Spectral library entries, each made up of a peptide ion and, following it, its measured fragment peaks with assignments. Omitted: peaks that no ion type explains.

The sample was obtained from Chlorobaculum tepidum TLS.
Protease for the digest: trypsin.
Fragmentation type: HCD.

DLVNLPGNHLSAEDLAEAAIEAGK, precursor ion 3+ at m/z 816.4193
BEGIN PEAKS
186.123(8.23) y(2)-H2O
200.139(14.05) internal NL-CO
201.123(100.00) a(2)
204.134(24.85) y(2)
214.118(23.06) internal VN
228.135(8.61) internal NL
229.118(71.73) b(2)
251.149(5.74) internal HL
272.124(13.65) internal AEA
275.171(23.78) y(3)
328.187(15.21) b(3)
343.161(15.45) internal AEAA
386.204(8.23) y(4)-H2O
404.214(19.12) y(4)
442.230(14.55) b(4)
517.297(13.33) y(5)
519.265(14.42) internal PGNHL
555.313(11.62) b(5)
588.334(13.28) y(6)
659.372(18.58) y(7)
788.414(15.20) y(8)
859.450(20.63) y(9)
946.969(40.58) y(19)++
1087.568(8.70) y(11)
1216.594(7.93) y(12)
1287.640(9.03) y(13)
1374.673(22.78) y(14)
1487.759(8.42) y(15)
END PEAKS
Match confidence: 0.99

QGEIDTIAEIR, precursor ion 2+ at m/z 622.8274
BEGIN PEAKS
186.087(18.09) b(2)
197.128(5.88) internal TI-H2O
201.087(5.77) internal AE
215.139(4.89) internal TI
271.177(5.40) y(2)-NH3
288.203(39.39) y(2)
297.120(17.22) b(3)-H2O
298.104(17.27) b(3)-NH3
315.130(20.23) b(3)
400.220(5.23) y(3)-NH3
410.204(5.27) b(4)-H2O
411.187(4.94) b(4)-NH3
417.247(10.10) y(3)
488.283(32.43) y(4)
525.231(13.32) b(5)-H2O
601.367(25.73) y(5)
613.823(77.65) prec-H2O++
627.263(5.65) b(6)-NH3
702.415(58.90) y(6)
799.432(12.49) y(7)-H2O
817.442(100.00) y(7)
930.525(42.98) y(8)
939.444(7.24) b(9)-H2O
1059.564(21.93) y(9)
1116.589(20.65) y(10)
END PEAKS
Match confidence: 0.99

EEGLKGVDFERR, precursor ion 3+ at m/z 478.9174
BEGIN PEAKS
187.071(7.71) internal EG
231.097(25.56) a(2)
241.082(30.42) b(2)-H2O
259.093(7.22) b(2)
298.104(10.09) b(3)-H2O
304.169(100.00) y(4)++
316.114(8.70) b(3)
331.220(9.44) y(2)
392.888(14.71) y(10)+++
400.220(9.47) internal KGVD
439.728(90.58) y(7)++
443.237(10.99) y(3)-NH3
472.913(60.89) prec-H2O+++
495.263(13.85) y(8)-NH3++
503.775(87.01) y(8)++
560.318(10.97) y(9)++
588.828(86.43) y(10)++
607.326(12.76) y(4)
653.349(9.92) y(11)++
705.332(13.73) y(5)-NH3
722.351(11.68) y(5)
810.400(11.65) b(8)-H2O
828.409(9.65) b(8)
861.422(13.07) y(7)-NH3
878.449(8.53) y(7)
END PEAKS
Match confidence: 0.99